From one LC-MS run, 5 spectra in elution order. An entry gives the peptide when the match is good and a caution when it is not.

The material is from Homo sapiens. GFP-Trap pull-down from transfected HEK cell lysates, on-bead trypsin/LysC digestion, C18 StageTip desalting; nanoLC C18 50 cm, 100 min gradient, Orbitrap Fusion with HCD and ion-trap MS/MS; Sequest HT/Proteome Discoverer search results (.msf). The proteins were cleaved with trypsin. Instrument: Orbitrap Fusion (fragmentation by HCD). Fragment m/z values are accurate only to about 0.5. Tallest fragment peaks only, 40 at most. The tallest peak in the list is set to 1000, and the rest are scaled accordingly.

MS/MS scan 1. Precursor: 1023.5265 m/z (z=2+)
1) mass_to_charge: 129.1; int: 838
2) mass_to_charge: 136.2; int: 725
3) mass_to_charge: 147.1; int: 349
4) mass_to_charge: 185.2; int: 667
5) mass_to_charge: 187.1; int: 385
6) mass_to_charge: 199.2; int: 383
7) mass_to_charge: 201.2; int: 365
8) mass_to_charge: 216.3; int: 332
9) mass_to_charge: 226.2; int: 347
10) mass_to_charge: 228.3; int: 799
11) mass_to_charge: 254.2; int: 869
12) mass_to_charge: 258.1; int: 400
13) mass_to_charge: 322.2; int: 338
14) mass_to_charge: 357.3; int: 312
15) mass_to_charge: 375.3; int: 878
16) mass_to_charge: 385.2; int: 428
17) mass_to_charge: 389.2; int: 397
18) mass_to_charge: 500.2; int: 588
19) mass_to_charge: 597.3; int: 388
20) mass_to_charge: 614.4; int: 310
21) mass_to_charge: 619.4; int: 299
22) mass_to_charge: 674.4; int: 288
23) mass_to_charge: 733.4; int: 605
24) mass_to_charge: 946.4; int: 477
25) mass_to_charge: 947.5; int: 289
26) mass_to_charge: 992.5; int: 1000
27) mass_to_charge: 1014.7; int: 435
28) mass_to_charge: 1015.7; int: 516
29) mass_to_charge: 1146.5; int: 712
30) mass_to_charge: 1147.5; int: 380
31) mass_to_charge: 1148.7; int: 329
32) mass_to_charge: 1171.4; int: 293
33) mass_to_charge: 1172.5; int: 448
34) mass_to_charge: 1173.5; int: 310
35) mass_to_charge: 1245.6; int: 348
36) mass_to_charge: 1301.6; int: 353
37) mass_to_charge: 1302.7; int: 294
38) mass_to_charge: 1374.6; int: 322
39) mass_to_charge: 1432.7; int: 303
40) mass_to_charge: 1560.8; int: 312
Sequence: VTALTQMESACVTIHEALK isolated at M+1, 90%
Measured neutral mass: 2045.038 Da (M+1 peak)
Assignments:
1) mass_to_charge: 129.1; int: 838; id: y1-H2O
2) mass_to_charge: 136.2; int: 725; id: ?
3) mass_to_charge: 147.1; int: 349; id: y1
4) mass_to_charge: 185.2; int: 667; id: ?
5) mass_to_charge: 187.1; int: 385; id: ?
6) mass_to_charge: 199.2; int: 383; id: ?
7) mass_to_charge: 201.2; int: 365; id: b2
8) mass_to_charge: 216.3; int: 332; id: ?
9) mass_to_charge: 226.2; int: 347; id: ?
10) mass_to_charge: 228.3; int: 799; id: ?
11) mass_to_charge: 254.2; int: 869; id: b3-H2O
12) mass_to_charge: 258.1; int: 400; id: ?
13) mass_to_charge: 322.2; int: 338; id: ?
14) mass_to_charge: 357.3; int: 312; id: a4
15) mass_to_charge: 375.3; int: 878; id: ?
16) mass_to_charge: 385.2; int: 428; id: b4
17) mass_to_charge: 389.2; int: 397; id: ?
18) mass_to_charge: 500.2; int: 588; id: ?
19) mass_to_charge: 597.3; int: 388; id: y5
20) mass_to_charge: 614.4; int: 310; id: b6
21) mass_to_charge: 619.4; int: 299; id: ?
22) mass_to_charge: 674.4; int: 288; id: ?
23) mass_to_charge: 733.4; int: 605; id: ?
24) mass_to_charge: 946.4; int: 477; id: ?
25) mass_to_charge: 947.5; int: 289; id: ?
26) mass_to_charge: 992.5; int: 1000; id: ?
27) mass_to_charge: 1014.7; int: 435; id: ?
28) mass_to_charge: 1015.7; int: 516; id: ?
29) mass_to_charge: 1146.5; int: 712; id: ?
30) mass_to_charge: 1147.5; int: 380; id: ?
31) mass_to_charge: 1148.7; int: 329; id: ?
32) mass_to_charge: 1171.4; int: 293; id: y11
33) mass_to_charge: 1172.5; int: 448; id: ?
34) mass_to_charge: 1173.5; int: 310; id: ?
35) mass_to_charge: 1245.6; int: 348; id: ?
36) mass_to_charge: 1301.6; int: 353; id: ?
37) mass_to_charge: 1302.7; int: 294; id: ?
38) mass_to_charge: 1374.6; int: 322; id: ?
39) mass_to_charge: 1432.7; int: 303; id: ?
40) mass_to_charge: 1560.8; int: 312; id: ?

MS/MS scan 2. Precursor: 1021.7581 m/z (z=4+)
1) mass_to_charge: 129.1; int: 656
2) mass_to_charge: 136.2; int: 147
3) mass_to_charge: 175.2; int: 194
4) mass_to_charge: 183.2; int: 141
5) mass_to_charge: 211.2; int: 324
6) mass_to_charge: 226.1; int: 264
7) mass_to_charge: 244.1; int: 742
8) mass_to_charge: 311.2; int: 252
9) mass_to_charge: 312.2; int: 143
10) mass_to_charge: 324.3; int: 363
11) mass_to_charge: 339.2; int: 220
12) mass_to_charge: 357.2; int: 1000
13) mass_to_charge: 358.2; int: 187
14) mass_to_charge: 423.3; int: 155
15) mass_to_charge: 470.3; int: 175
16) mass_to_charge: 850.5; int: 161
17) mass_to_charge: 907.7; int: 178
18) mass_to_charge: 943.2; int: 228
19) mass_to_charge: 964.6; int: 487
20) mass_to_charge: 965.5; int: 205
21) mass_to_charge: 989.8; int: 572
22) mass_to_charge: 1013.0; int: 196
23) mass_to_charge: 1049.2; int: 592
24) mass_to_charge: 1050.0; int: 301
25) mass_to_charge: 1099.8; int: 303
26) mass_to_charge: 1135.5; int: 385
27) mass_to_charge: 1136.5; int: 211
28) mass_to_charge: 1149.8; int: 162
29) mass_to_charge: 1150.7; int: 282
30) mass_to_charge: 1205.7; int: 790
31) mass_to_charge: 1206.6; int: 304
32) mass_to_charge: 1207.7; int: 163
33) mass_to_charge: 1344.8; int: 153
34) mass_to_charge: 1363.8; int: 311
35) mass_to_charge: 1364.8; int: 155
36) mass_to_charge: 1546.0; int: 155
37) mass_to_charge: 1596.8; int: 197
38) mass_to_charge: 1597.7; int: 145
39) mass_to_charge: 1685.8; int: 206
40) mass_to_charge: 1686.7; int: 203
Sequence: ENIIPLLVTSNSDQFLTTPDGDEKDITQDNSELKHR isolated at M+1, 35%; alternatively ENIIPLLVTSNSDQ(+0.98)FLTTPDGDEKDITQDNSELKHR, 30%; alternatively ENIIPLLVTSN(+0.98)SDQFLTTPDGDEKDITQDNSELKHR, 15%; alternatively something else, 20%
Measured neutral mass: 4083.003 Da (M+1 peak)
Assignments under the best match:
1) mass_to_charge: 129.1; int: 656; id: ?
2) mass_to_charge: 136.2; int: 147; id: ?
3) mass_to_charge: 175.2; int: 194; id: y1
4) mass_to_charge: 183.2; int: 141; id: ?
5) mass_to_charge: 211.2; int: 324; id: ?
6) mass_to_charge: 226.1; int: 264; id: b2-H2O
7) mass_to_charge: 244.1; int: 742; id: b2
8) mass_to_charge: 311.2; int: 252; id: ?
9) mass_to_charge: 312.2; int: 143; id: ?
10) mass_to_charge: 324.3; int: 363; id: ?
11) mass_to_charge: 339.2; int: 220; id: b3-H2O
12) mass_to_charge: 357.2; int: 1000; id: b3
13) mass_to_charge: 358.2; int: 187; id: b3 13C
14) mass_to_charge: 423.3; int: 155; id: y3-NH3
15) mass_to_charge: 470.3; int: 175; id: b4
16) mass_to_charge: 850.5; int: 161; id: ?
17) mass_to_charge: 907.7; int: 178; id: ?
18) mass_to_charge: 943.2; int: 228; id: y16^2
19) mass_to_charge: 964.6; int: 487; id: ?
20) mass_to_charge: 965.5; int: 205; id: ?
21) mass_to_charge: 989.8; int: 572; id: ?
22) mass_to_charge: 1013.0; int: 196; id: ?
23) mass_to_charge: 1049.2; int: 592; id: y18^2
24) mass_to_charge: 1050.0; int: 301; id: ?
25) mass_to_charge: 1099.8; int: 303; id: y19^2
26) mass_to_charge: 1135.5; int: 385; id: y30^3
27) mass_to_charge: 1136.5; int: 211; id: ?
28) mass_to_charge: 1149.8; int: 162; id: y20^2
29) mass_to_charge: 1150.7; int: 282; id: ?
30) mass_to_charge: 1205.7; int: 790; id: y32^3
31) mass_to_charge: 1206.6; int: 304; id: ?
32) mass_to_charge: 1207.7; int: 163; id: ?
33) mass_to_charge: 1344.8; int: 153; id: ?
34) mass_to_charge: 1363.8; int: 311; id: ?
35) mass_to_charge: 1364.8; int: 155; id: ?
36) mass_to_charge: 1546.0; int: 155; id: y27^2
37) mass_to_charge: 1596.8; int: 197; id: ?
38) mass_to_charge: 1597.7; int: 145; id: ?
39) mass_to_charge: 1685.8; int: 206; id: ?
40) mass_to_charge: 1686.7; int: 203; id: ?

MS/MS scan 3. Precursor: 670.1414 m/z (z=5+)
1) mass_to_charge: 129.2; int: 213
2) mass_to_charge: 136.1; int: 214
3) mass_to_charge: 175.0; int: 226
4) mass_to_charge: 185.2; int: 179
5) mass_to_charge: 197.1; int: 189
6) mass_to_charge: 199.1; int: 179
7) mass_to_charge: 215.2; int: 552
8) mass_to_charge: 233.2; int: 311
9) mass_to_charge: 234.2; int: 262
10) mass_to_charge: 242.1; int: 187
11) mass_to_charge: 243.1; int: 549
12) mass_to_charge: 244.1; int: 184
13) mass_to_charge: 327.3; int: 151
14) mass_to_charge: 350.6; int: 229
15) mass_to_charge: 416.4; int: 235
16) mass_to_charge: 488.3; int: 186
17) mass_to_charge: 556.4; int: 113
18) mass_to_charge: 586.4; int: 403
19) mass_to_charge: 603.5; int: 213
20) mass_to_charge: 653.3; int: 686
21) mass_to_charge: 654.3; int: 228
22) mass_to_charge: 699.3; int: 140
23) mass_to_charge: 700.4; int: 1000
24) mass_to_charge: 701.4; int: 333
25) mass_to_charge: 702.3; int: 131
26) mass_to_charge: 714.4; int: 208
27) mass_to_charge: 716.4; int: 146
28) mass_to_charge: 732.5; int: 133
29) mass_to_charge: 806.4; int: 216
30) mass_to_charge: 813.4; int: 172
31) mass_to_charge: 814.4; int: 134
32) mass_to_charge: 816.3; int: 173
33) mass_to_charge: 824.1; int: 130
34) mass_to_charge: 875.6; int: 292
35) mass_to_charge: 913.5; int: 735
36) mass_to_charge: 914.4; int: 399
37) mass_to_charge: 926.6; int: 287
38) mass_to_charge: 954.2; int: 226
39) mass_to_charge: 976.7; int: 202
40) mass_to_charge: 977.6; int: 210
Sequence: LEVIERDVVSGSEVLHWVTHFPYPMYSR isolated at M+1, 90%
Bond coverage: 7 of 27
Measured neutral mass: 3345.671 Da (M+1 peak)
Assignments:
1) mass_to_charge: 129.2; int: 213; id: ?
2) mass_to_charge: 136.1; int: 214; id: imm(Y)
3) mass_to_charge: 175.0; int: 226; id: y1
4) mass_to_charge: 185.2; int: 179; id: ?
5) mass_to_charge: 197.1; int: 189; id: ?
6) mass_to_charge: 199.1; int: 179; id: ?
7) mass_to_charge: 215.2; int: 552; id: a2
8) mass_to_charge: 233.2; int: 311; id: ?
9) mass_to_charge: 234.2; int: 262; id: ?
10) mass_to_charge: 242.1; int: 187; id: ?
11) mass_to_charge: 243.1; int: 549; id: b2
12) mass_to_charge: 244.1; int: 184; id: ?
13) mass_to_charge: 327.3; int: 151; id: y5^2
14) mass_to_charge: 350.6; int: 229; id: ?
15) mass_to_charge: 416.4; int: 235; id: ?
16) mass_to_charge: 488.3; int: 186; id: ?
17) mass_to_charge: 556.4; int: 113; id: y4 or a5
18) mass_to_charge: 586.4; int: 403; id: ?
19) mass_to_charge: 603.5; int: 213; id: ?
20) mass_to_charge: 653.3; int: 686; id: y5
21) mass_to_charge: 654.3; int: 228; id: y5 13C
22) mass_to_charge: 699.3; int: 140; id: y11^2
23) mass_to_charge: 700.4; int: 1000; id: ?
24) mass_to_charge: 701.4; int: 333; id: ?
25) mass_to_charge: 702.3; int: 131; id: ?
26) mass_to_charge: 714.4; int: 208; id: ?
27) mass_to_charge: 716.4; int: 146; id: ?
28) mass_to_charge: 732.5; int: 133; id: ?
29) mass_to_charge: 806.4; int: 216; id: ?
30) mass_to_charge: 813.4; int: 172; id: b15^2
31) mass_to_charge: 814.4; int: 134; id: ?
32) mass_to_charge: 816.3; int: 173; id: y6
33) mass_to_charge: 824.1; int: 130; id: ?
34) mass_to_charge: 875.6; int: 292; id: ?
35) mass_to_charge: 913.5; int: 735; id: y7
36) mass_to_charge: 914.4; int: 399; id: y7 13C
37) mass_to_charge: 926.6; int: 287; id: a8
38) mass_to_charge: 954.2; int: 226; id: ?
39) mass_to_charge: 976.7; int: 202; id: ?
40) mass_to_charge: 977.6; int: 210; id: ?

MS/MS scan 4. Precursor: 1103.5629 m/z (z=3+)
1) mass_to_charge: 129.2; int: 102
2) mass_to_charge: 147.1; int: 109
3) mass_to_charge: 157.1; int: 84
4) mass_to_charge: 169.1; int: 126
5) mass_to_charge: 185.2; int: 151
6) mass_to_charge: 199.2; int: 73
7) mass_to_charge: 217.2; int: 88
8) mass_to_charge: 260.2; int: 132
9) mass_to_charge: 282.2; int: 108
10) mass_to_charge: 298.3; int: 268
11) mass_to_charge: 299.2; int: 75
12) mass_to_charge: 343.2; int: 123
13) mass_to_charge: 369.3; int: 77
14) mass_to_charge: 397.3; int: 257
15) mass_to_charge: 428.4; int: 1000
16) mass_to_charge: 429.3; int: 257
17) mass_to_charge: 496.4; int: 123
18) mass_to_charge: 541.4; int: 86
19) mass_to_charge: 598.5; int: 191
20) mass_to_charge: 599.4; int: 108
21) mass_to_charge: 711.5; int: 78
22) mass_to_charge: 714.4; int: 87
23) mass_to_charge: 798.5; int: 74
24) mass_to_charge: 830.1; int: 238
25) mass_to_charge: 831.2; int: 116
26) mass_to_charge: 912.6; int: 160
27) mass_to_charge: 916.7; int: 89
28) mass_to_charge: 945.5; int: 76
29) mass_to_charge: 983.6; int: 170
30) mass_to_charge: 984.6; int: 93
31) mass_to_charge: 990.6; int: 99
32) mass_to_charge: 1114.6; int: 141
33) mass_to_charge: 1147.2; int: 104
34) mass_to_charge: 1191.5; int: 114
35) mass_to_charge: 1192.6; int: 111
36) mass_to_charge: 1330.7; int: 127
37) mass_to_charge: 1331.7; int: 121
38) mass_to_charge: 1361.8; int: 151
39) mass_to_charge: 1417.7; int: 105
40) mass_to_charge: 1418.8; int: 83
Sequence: AILVVFANKQDMEQAMTSSEMANSLGLPALK isolated at M+1, 70%; alternatively AILVVFANKQ(+0.98)DMEQAMTSSEMANSLGLPALK, 10%; alternatively AILVVFAN(+0.98)KQDMEQAMTSSEMANSLGLPALK, 5%; alternatively something else, 15%
Measured neutral mass: 3307.667 Da (M+1 peak)
Assignments under the best match:
1) mass_to_charge: 129.2; int: 102; id: y1-H2O
2) mass_to_charge: 147.1; int: 109; id: y1
3) mass_to_charge: 157.1; int: 84; id: a2
4) mass_to_charge: 169.1; int: 126; id: ?
5) mass_to_charge: 185.2; int: 151; id: b2
6) mass_to_charge: 199.2; int: 73; id: b4^2
7) mass_to_charge: 217.2; int: 88; id: ?
8) mass_to_charge: 260.2; int: 132; id: y2
9) mass_to_charge: 282.2; int: 108; id: ?
10) mass_to_charge: 298.3; int: 268; id: b3
11) mass_to_charge: 299.2; int: 75; id: ?
12) mass_to_charge: 343.2; int: 123; id: ?
13) mass_to_charge: 369.3; int: 77; id: a4
14) mass_to_charge: 397.3; int: 257; id: b4
15) mass_to_charge: 428.4; int: 1000; id: y4
16) mass_to_charge: 429.3; int: 257; id: y4 13C
17) mass_to_charge: 496.4; int: 123; id: b5
18) mass_to_charge: 541.4; int: 86; id: y5
19) mass_to_charge: 598.5; int: 191; id: y6
20) mass_to_charge: 599.4; int: 108; id: ?
21) mass_to_charge: 711.5; int: 78; id: y7
22) mass_to_charge: 714.4; int: 87; id: b7
23) mass_to_charge: 798.5; int: 74; id: y8
24) mass_to_charge: 830.1; int: 238; id: b15^2
25) mass_to_charge: 831.2; int: 116; id: ?
26) mass_to_charge: 912.6; int: 160; id: y9
27) mass_to_charge: 916.7; int: 89; id: ?
28) mass_to_charge: 945.5; int: 76; id: ?
29) mass_to_charge: 983.6; int: 170; id: y10
30) mass_to_charge: 984.6; int: 93; id: y10 13C
31) mass_to_charge: 990.6; int: 99; id: ?
32) mass_to_charge: 1114.6; int: 141; id: y11
33) mass_to_charge: 1147.2; int: 104; id: ?
34) mass_to_charge: 1191.5; int: 114; id: ?
35) mass_to_charge: 1192.6; int: 111; id: ?
36) mass_to_charge: 1330.7; int: 127; id: y13 or b12
37) mass_to_charge: 1331.7; int: 121; id: ?
38) mass_to_charge: 1361.8; int: 151; id: ?
39) mass_to_charge: 1417.7; int: 105; id: y14
40) mass_to_charge: 1418.8; int: 83; id: y14 13C

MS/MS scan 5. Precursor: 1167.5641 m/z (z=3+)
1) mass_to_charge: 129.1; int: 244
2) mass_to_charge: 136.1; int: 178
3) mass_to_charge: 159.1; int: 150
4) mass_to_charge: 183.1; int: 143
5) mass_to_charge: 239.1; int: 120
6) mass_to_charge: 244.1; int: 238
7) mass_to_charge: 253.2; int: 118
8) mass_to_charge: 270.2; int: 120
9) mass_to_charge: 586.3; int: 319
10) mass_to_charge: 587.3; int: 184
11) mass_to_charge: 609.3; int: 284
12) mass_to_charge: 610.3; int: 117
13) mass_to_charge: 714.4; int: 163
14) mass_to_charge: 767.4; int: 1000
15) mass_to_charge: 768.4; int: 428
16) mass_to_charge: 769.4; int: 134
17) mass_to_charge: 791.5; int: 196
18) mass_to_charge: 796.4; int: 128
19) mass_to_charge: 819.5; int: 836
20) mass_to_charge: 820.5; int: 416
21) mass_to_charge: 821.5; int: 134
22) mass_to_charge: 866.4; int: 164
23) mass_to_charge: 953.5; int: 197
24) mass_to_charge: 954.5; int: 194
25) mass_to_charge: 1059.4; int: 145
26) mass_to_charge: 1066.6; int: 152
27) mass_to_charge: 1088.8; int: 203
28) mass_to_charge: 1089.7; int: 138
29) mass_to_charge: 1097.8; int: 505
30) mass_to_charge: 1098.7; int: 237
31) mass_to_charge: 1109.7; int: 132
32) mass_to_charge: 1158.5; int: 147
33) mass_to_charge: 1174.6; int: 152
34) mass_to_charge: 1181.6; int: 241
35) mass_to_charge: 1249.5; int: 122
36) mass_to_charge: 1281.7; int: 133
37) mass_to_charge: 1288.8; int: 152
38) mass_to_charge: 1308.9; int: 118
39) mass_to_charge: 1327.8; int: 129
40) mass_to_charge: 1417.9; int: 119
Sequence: IRPEIPIPEELDDDEDVEDVDLSVPGSCYLK isolated at M+1, 90%
Measured neutral mass: 3499.670 Da (M+1 peak)
Assignments:
1) mass_to_charge: 129.1; int: 244; id: y1-H2O
2) mass_to_charge: 136.1; int: 178; id: imm(Y)
3) mass_to_charge: 159.1; int: 150; id: ?
4) mass_to_charge: 183.1; int: 143; id: ?
5) mass_to_charge: 239.1; int: 120; id: ?
6) mass_to_charge: 244.1; int: 238; id: ?
7) mass_to_charge: 253.2; int: 118; id: b2-NH3
8) mass_to_charge: 270.2; int: 120; id: b2
9) mass_to_charge: 586.3; int: 319; id: ?
10) mass_to_charge: 587.3; int: 184; id: ?
11) mass_to_charge: 609.3; int: 284; id: b5
12) mass_to_charge: 610.3; int: 117; id: b5 13C
13) mass_to_charge: 714.4; int: 163; id: ?
14) mass_to_charge: 767.4; int: 1000; id: y7
15) mass_to_charge: 768.4; int: 428; id: y7 13C
16) mass_to_charge: 769.4; int: 134; id: ?
17) mass_to_charge: 791.5; int: 196; id: ?
18) mass_to_charge: 796.4; int: 128; id: ?
19) mass_to_charge: 819.5; int: 836; id: b7
20) mass_to_charge: 820.5; int: 416; id: b7 13C
21) mass_to_charge: 821.5; int: 134; id: ?
22) mass_to_charge: 866.4; int: 164; id: y8
23) mass_to_charge: 953.5; int: 197; id: y9
24) mass_to_charge: 954.5; int: 194; id: ?
25) mass_to_charge: 1059.4; int: 145; id: ?
26) mass_to_charge: 1066.6; int: 152; id: y10
27) mass_to_charge: 1088.8; int: 203; id: ?
28) mass_to_charge: 1089.7; int: 138; id: ?
29) mass_to_charge: 1097.8; int: 505; id: ?
30) mass_to_charge: 1098.7; int: 237; id: ?
31) mass_to_charge: 1109.7; int: 132; id: ?
32) mass_to_charge: 1158.5; int: 147; id: ?
33) mass_to_charge: 1174.6; int: 152; id: b10
34) mass_to_charge: 1181.6; int: 241; id: y11
35) mass_to_charge: 1249.5; int: 122; id: ?
36) mass_to_charge: 1281.7; int: 133; id: ?
37) mass_to_charge: 1288.8; int: 152; id: ?
38) mass_to_charge: 1308.9; int: 118; id: ?
39) mass_to_charge: 1327.8; int: 129; id: ?
40) mass_to_charge: 1417.9; int: 119; id: ?